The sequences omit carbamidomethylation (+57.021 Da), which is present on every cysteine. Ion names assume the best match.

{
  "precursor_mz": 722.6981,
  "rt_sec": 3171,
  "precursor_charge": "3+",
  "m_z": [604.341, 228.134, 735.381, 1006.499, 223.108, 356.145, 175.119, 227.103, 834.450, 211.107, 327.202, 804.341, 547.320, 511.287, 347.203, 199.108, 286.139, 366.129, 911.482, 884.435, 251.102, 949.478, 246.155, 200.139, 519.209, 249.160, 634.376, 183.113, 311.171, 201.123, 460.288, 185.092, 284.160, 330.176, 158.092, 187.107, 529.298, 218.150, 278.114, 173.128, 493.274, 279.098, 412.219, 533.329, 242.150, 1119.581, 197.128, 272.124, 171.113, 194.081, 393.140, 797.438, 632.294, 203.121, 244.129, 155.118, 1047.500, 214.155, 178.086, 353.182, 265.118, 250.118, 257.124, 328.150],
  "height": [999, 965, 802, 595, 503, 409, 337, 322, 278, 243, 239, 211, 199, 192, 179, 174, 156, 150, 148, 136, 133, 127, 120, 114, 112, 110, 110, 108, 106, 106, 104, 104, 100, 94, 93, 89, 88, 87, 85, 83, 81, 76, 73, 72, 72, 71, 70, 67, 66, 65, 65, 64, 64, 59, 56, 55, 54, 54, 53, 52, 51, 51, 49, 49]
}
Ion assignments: 604.34: y6; 228.13: b2; 735.38: y7; 1006.50: y10; 356.15: int(PEE); 175.12: y1; 227.10: int(PE); 834.45: y8; 211.11: b2-NH3; 327.20: b3; 547.32: y5; 511.29: b5-H2O; 347.20: y3; 199.11: int(TP); 286.14: int(LGD); 884.44: b8; 949.48: y9; 246.16: y2; 200.14: a2; 519.21: int(PEEY); 183.11: int(VT-H2O); 201.12: int(VT); 460.29: y4; 330.18: y3-NH3; 158.09: y1-NH3; 529.30: b5; 173.13: int(VT-CO); 1119.58: y11; 272.12: int(GDV); 171.11: int(LG); 632.29: int(PEEYL); 1047.50: b9; 328.15: int(TPE)
Match: VQVTTPEEYLGDVMGSITAR (confidence 0.99)
PTMs: none
Elemental formula: C93H152N24O33S
Monoisotopic mass: 2165.0674 Da
Precursor mass error: +2.3 ppm
Bond coverage: 15 of 19
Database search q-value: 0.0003

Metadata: Peptides were generated by digestion with trypsin. Which instrument and fragmentation? Q Exactive and HCD.